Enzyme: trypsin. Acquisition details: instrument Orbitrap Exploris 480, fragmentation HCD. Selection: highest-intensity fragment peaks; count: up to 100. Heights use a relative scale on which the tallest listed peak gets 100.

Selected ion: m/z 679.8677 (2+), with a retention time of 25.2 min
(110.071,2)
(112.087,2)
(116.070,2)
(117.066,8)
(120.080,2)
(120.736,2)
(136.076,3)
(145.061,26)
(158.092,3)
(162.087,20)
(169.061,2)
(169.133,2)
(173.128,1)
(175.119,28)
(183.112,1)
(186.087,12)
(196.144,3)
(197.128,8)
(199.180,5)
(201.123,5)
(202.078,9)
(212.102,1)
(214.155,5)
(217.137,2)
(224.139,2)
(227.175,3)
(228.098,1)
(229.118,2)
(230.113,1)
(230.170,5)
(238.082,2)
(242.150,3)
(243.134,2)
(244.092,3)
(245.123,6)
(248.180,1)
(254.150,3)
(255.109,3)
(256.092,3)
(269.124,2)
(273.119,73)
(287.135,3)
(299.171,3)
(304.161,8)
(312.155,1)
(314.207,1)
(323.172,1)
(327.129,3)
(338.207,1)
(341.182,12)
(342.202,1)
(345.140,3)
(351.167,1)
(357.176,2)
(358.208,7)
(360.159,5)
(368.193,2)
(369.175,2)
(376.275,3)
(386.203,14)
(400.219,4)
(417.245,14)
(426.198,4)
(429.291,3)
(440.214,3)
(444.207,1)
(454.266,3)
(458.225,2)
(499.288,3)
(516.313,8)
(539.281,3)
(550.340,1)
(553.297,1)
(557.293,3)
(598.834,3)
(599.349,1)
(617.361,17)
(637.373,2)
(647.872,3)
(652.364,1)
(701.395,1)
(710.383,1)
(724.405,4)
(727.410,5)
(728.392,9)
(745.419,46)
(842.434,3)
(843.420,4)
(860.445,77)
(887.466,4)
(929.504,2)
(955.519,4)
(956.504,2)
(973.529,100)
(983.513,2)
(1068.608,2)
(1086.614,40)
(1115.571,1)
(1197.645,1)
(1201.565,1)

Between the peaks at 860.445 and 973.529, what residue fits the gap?
Between the peaks lies a gap of 113.084, matching leucine or isoleucine (L/I), for which the residue mass is 113.084.

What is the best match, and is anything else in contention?
  SGQILDQTVLER (confidence 99%)

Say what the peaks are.
112.087 [immonium R-NH3], 117.066 [a2+], 145.061 [b2+], 158.092 [y1-NH3+], 173.128 [TV-CO internal], 175.119 [y1+], 183.112 [TV-H2O internal], 186.087 [GQ internal], 199.180 [IL-CO internal], 201.123 [TV internal], 212.102 [QT-H2O internal], 214.155 [QI-CO internal], 227.175 [IL internal], 229.118 [LD internal], 230.113 [QT internal], 242.150 [QI internal], 243.134 [LE internal], 244.092 [DQ internal], 245.123 [a3+], 255.109 [b3-H2O+], 256.092 [b3-NH3+], 273.119 [b3+], 287.135 [y2-NH3+], 299.171 [GQI internal], 304.161 [y2+], 314.207 [TVL internal], 327.129 [DQT-H2O internal], 342.202 [ILD internal], 345.140 [DQT internal], 357.176 [LDQ internal], 358.208 [a4+], 368.193 [b4-H2O+], 369.175 [b4-NH3+], 386.203 [b4+], 400.219 [y3-NH3+], 417.245 [y3+], 444.207 [DQTV internal], 458.225 [LDQT internal], 499.288 [b5+], 516.313 [y4+], 598.834 [y10-H2O++], 599.349 [y5-H2O+], 617.361 [y5+], 727.410 [y6-H2O+], 728.392 [y6-NH3+], 745.419 [y6+], 842.434 [y7-H2O+], 843.420 [b8+], 860.445 [y7+], 955.519 [y8-H2O+], 956.504 [y8-NH3+], 973.529 [y8+], 1068.608 [y9-H2O+], 1086.614 [y9+], 1197.645 [y10-NH3+]